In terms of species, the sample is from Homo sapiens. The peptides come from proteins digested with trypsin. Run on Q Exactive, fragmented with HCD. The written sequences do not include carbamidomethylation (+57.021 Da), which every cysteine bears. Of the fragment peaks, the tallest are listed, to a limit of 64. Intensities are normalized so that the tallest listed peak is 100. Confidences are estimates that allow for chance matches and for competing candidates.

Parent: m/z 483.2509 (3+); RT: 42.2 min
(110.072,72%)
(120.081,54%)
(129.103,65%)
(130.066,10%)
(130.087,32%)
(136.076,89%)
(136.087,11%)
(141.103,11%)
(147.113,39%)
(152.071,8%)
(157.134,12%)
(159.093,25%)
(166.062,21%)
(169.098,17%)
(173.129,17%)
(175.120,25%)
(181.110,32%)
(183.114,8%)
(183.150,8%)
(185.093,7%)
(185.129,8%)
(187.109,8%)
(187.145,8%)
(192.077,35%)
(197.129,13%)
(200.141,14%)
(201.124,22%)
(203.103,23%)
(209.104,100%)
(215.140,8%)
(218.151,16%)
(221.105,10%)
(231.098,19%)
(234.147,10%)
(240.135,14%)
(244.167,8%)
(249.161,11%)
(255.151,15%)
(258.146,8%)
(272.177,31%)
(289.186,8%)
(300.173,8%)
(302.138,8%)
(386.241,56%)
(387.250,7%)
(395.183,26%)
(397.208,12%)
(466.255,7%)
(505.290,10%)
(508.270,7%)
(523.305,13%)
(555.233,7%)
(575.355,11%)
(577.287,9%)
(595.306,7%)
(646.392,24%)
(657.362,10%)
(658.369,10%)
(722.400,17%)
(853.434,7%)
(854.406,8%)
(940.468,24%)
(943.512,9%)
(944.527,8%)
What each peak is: 209.104 is b2, 110.072 is immonium H, 129.103 is y1-H2O, 386.241 is y4, 147.113 is y1, 181.110 is a2, 130.087 is y1-NH3, 272.177 is int WL-CO, 395.183 is b3, 159.093 is immonium W, 940.468 is y9, 201.124 is y2-NH3, 169.098 is int PA, 722.400 is y7, 218.151 is y2, 200.141 is y2-H2O, 240.135 is int PAA, 523.305 is y5, 141.103 is int PA-CO, 577.287 is b5-H2O, 289.186 is y3, 300.173 is int WL, 595.306 is b5, 853.434 is y8, 508.270 is b4
Proposed peptide: AHWLSMAQHPAAK, probability 99%
Mods: none
Theoretical neutral mass: 1446.7190 Da
Precursor error: +8.2 ppm
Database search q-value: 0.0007
Source protein: Phosphoenolpyruvate carboxykinase, cytosolic [GTP] (PCK1, P35558)
Organism: Homo sapiens
Residues whose order the peaks leave open: A1-H2, A7-Q8